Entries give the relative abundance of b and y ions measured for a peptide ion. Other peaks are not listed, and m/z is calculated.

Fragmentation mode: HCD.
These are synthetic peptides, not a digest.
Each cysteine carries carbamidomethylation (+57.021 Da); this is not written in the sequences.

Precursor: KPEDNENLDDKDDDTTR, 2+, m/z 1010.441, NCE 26
377.21: 33 (y3)
850.39: 67 (y7)
897.87: 33 (y15^2+)
946.39: 100 (y16^2+)
965.42: 33 (y8)
1170.49: 33 (b10)

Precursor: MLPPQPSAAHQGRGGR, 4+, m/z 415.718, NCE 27
175.12: 4 (y1)
245.13: 8 (b2)
256.47: 3 (y7^3+)
280.15: 1 (y8^3+)
315.68: 4 (y6^2+)
365.19: 8 (y11^3+)
384.20: 9 (y7^2+)
419.72: 5 (y8^2+)
439.24: 1 (b4)
440.23: 16 (y13^3+)
455.24: 5 (y9^2+)
472.58: 100 (y14^3+)
498.76: 6 (y10^2+)
547.28: 70 (y11^2+)
567.30: 6 (b5)
608.30: 2 (b12^2+)
611.31: 7 (y12^2+)
659.84: 12 (y13^2+)

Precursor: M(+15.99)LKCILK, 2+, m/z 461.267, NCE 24
147.11: 100 (y1)
260.20: 31 (y2)
261.13: 17 (b2)
267.16: 3 (y4^2+)
331.21: 7 (y5^2+)
331.67: 5 (b5^2+)
373.28: 6 (y3)
387.75: 9 (y6^2+)
388.21: 4 (b6^2+)
389.22: 6 (b3)
533.31: 46 (y4)
549.25: 16 (b4)
661.41: 65 (y5)
662.34: 72 (b5)
774.49: 9 (y6)
775.42: 74 (b6)

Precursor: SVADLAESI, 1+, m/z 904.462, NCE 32
132.10: 8 (y1)
187.11: 77 (b2)
219.13: 17 (y2)
258.14: 21 (b3)
348.18: 4 (y3)
373.17: 100 (b4)
419.21: 2 (y4)
486.26: 27 (b5)
532.30: 2 (y5)
557.29: 17 (b6)
686.34: 5 (b7)
773.37: 2 (b8)

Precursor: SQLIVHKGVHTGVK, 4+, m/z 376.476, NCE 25
147.11: 19 (y1)
181.11: 1 (y5^3+)
202.63: 2 (y4^2+)
216.10: 47 (b2)
246.18: 2 (y2)
271.16: 8 (y5^2+)
275.84: 1 (y8^3+)
303.20: 6 (y3)
320.69: 1 (y6^2+)
321.52: 11 (y9^3+)
349.20: 8 (y7^2+)
354.55: 22 (y10^3+)
392.24: 29 (y11^3+)
404.25: 16 (y4)
413.25: 31 (y8^2+)
429.93: 71 (y12^3+)
432.26: 3 (b8^2+)
442.27: 1 (b4)
481.78: 71 (y9^2+)
531.31: 100 (y10^2+)
541.31: 7 (y5)
587.86: 26 (y11^2+)
644.40: 2 (y12^2+)
697.40: 24 (y7)
825.49: 21 (y8)
962.55: 1 (y9)

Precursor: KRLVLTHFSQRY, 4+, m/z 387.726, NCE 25
182.08: 7 (y1)
249.18: 3 (b4^2+)
277.14: 3 (y4^2+)
283.52: 8 (b7^3+)
332.54: 3 (b8^3+)
350.67: 45 (y5^2+)
351.18: 18 (y8^3+)
361.55: 5 (b9^3+)
419.20: 27 (y6^2+)
421.90: 2 (y10^3+)
424.78: 57 (b7^2+)
466.24: 33 (y3)
469.73: 40 (y7^2+)
473.93: 33 (y11^3+)
526.27: 93 (y8^2+)
553.27: 100 (y4)
575.80: 13 (y9^2+)
632.35: 7 (y10^2+)
700.34: 37 (y5)
837.40: 3 (y6)

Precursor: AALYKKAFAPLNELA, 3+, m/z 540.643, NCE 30
143.08: 17 (b2)
203.14: 32 (y2)
256.17: 45 (b3)
419.23: 11 (b4)
482.78: 15 (b9^2+)
531.31: 14 (b10^2+)
547.32: 2 (b5)
559.31: 1 (y5)
587.85: 28 (b11^2+)
601.35: 3 (y11^2+)
644.87: 57 (b12^2+)
675.42: 2 (b6)
709.40: 100 (b13^2+)
746.46: 2 (b7)
765.94: 3 (b14^2+)
893.52: 4 (b8)
964.56: 14 (b9)
1174.70: 3 (b11)

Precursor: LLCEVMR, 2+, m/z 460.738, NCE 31
175.12: 14 (y1)
227.18: 8 (b2)
306.16: 3 (y2)
347.65: 8 (y5^2+)
387.21: 2 (b3)
404.20: 3 (y6^2+)
405.23: 11 (y3)
516.25: 2 (b4)
534.27: 19 (y4)
694.30: 100 (y5)
807.39: 20 (y6)